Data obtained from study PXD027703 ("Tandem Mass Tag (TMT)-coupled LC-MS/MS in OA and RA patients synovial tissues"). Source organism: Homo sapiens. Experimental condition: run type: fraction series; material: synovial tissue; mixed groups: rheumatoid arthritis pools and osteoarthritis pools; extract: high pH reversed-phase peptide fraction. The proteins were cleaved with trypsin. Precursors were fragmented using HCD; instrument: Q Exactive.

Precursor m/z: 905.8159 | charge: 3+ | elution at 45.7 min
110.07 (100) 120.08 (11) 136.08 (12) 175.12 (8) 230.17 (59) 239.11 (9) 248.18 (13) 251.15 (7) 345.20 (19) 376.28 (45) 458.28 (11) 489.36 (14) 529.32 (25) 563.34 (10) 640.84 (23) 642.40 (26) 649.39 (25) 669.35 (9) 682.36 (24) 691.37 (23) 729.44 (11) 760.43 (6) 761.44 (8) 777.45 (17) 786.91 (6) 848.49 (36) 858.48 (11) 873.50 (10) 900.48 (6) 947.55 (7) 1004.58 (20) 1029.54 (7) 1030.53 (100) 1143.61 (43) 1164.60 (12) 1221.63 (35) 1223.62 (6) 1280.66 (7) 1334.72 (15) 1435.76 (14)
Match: (+229.16)-DLALSEGDIHTLGC(+57.02)GVAQC(+57.02)LK(+229.16) 0.99
Formula: C110[13C]8H197N29[15N]2O37S2
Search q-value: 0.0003
Protein: Integrin alpha-V (ITGAV, P06756)
Position in protein: 891-911
Neutral mass: 2714.426 Da
Order not fixed by the main ion series: G7-D8
Annotated peaks:
Imm-H: 110.07
whole tag: 230.17
int HT: 239.11
int IH: 251.15
b1: 345.20
y1: 376.28
b2: 458.28
y2: 489.36
b3: 529.32
b10^2: 640.84
b4: 642.40
y3: 649.39
b11-H2O^2: 682.36
b11^2: 691.37
b5: 729.44
y4-NH3: 760.43
y4: 777.45
y12^2: 786.91
y5: 848.49
b6: 858.48
y6: 947.55
y7: 1004.58
b8: 1030.53
b9: 1143.61
y8: 1164.60
y9: 1221.63
y10: 1334.72
y11: 1435.76